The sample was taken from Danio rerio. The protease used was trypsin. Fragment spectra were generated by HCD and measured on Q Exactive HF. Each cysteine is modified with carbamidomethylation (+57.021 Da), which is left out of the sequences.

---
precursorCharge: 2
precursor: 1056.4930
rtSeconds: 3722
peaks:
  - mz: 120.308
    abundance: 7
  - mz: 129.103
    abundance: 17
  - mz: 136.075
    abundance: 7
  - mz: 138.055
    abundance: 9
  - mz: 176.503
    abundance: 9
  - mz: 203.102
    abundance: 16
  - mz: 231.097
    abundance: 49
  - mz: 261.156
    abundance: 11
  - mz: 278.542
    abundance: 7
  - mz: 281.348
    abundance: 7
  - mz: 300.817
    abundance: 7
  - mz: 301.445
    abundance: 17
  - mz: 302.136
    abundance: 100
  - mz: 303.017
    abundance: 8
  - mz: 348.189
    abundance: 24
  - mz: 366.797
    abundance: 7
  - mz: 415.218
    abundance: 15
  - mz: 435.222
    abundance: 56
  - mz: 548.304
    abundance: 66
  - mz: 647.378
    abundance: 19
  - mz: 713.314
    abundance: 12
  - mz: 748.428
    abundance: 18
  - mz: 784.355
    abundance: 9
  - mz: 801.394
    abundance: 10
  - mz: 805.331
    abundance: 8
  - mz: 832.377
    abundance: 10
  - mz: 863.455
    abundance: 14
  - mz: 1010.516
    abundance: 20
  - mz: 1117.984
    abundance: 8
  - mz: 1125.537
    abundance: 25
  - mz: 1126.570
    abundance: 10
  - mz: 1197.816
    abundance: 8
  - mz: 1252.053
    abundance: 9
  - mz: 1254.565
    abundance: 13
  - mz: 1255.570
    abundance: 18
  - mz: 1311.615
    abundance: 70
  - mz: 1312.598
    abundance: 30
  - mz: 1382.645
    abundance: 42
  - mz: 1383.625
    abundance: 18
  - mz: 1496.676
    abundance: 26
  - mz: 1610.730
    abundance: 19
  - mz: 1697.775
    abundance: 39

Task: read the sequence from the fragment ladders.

The precursor ion at m/z 1056.4930 carries charge 2+, so its neutral mass is 2110.971 Da.

Start at 19.018 (water plus a proton) and follow the y series from the C-terminus:
y2 261.156: +242.138 = possibly E + L/I, or K + N
y3 348.189: +87.033 = S
y4 435.222: +87.033 = S
y5 548.304: +113.082 = L/I
y6 647.378: +99.074 = V
y7 748.428: +101.050 = T
y8 863.455: +115.027 = D
y9 1010.516: +147.061 = F
y10 1125.537: +115.021 = D
y11 1254.565: +129.028 = E
y? 1496.676: +242.111 = possibly E + L/I, or N + Q
y? 1610.730: +114.054 = N
y? 1697.775: +87.045 = S
From the last y ion to the whole peptide (MH+): 414.20 = unidentified residues

Reading the b ions from the N-terminus, with a proton (1.007) as the start:
b2 231.097: +230.090 = possibly E + T, or M + V
b3 302.136: +71.039 = A
b4 415.218: +113.082 = L/I

The steps fix <230.090>ALSN<242.111>EDFDTVLSS<242.138>, where a mass stands for residues that they leave open. Each L may be isoleucine.

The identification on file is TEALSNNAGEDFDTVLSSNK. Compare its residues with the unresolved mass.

- TE: calculated 230.090, observed 230.090
- NAG: calculated 242.102, observed 242.111
- NK: calculated 242.138, observed 242.138
Whole peptide: calculated 2110.965 Da, measured 2110.971.

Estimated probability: 99%
Peak identities: 129.103: y1-H2O; 203.102: a2; 231.097: b2; 261.156: y2; 302.136: b3; 348.189: y3; 415.218: b4; 435.222: y4; 548.304: y5; 647.378: y6; 713.314: b7-NH3; 748.428: y7; 784.355: b8-NH3; 863.455: y8; 1010.516: y9; 1125.537: y10; 1254.565: y11; 1255.570: y11 13C; 1311.615: y12; 1382.645: y13; 1496.676: y14; 1610.730: y15; 1697.775: y16